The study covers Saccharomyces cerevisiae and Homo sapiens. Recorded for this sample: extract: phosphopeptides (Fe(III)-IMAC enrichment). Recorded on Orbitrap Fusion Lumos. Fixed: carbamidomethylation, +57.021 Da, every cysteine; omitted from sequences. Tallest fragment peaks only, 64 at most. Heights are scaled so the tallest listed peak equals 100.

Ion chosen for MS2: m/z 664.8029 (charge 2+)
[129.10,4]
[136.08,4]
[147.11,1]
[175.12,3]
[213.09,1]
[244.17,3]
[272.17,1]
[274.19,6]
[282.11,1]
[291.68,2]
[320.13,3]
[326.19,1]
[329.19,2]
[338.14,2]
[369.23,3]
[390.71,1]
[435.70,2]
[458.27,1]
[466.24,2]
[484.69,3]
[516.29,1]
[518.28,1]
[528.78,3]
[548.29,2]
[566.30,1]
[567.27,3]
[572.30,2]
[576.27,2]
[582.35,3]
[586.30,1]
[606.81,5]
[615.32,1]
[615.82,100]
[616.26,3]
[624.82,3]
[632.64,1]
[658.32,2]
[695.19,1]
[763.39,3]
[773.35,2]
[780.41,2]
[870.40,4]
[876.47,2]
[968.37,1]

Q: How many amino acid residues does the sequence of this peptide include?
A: Its length is 11 residues.

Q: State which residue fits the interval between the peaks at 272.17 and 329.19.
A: It works out to 57.02, which fits glycine (G) (residue mass 57.02).

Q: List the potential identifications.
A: SSYLES[Phospho]PRGPR (0.99)

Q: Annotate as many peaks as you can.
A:
m/z 175.12: y(1)
m/z 272.17: y(2)
m/z 329.19: y(3)
m/z 582.35: y(5)
m/z 291.68: y(5)(2+)
m/z 338.14: b(3)
m/z 326.19: y(6)-98(2+)
m/z 780.41: y(7)-98
m/z 390.71: y(7)-98(2+)
m/z 528.78: y(9)-98(2+)
m/z 572.30: y(10)-98(2+)
m/z 320.13: b(3)-18
m/z 615.82: precursor-98(2+)
m/z 136.08: imm(Y)

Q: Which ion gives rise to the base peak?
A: That peak, m/z 615.82, is precursor-98(2+): the whole peptide after loss of phosphoric acid.

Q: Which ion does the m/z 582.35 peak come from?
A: m/z 582.35 is assigned as y(5), that is, the last 5 residues (PRGPR), charge 1+.